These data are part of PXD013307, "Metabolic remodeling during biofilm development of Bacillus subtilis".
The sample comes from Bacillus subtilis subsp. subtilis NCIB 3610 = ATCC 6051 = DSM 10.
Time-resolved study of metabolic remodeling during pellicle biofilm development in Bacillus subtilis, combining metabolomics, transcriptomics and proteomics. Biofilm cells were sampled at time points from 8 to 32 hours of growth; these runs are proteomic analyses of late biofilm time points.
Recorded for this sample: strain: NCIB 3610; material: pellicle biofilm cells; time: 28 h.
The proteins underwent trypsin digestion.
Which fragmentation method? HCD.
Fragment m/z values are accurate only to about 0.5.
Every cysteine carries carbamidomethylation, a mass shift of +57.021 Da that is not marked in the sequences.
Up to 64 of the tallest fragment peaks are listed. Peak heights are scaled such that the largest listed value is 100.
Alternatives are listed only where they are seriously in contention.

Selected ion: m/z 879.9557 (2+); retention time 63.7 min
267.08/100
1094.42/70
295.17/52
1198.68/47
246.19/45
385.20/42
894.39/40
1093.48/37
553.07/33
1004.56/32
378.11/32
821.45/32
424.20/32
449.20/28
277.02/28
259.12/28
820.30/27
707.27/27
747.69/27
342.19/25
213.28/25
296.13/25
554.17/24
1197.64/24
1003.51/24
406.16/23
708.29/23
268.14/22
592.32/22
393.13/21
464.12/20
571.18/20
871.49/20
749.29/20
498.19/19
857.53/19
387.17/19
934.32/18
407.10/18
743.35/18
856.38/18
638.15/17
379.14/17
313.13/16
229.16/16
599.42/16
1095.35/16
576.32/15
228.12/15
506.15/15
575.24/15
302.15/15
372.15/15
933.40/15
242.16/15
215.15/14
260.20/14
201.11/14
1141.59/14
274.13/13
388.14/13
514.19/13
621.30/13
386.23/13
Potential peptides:
1) FDDAIGHFLNMLPIR (90%)
PTMs: none | Molecular formula: C81H123N21O21S | Cleavages seen: 8 of 14 | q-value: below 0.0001 | Protein: Polyketide synthase PksJ (pksJ, P40806) | Observed mass: 1757.897 Da
Peak identities: 385.20 is y3; 378.11 is b3; 449.20 is b4; 1197.64 is y10; 1003.51 is y8; 498.19 is y4; 743.35 is y6; 856.38 is y7; 599.42 is y10²⁺; 386.23 is y3 iso1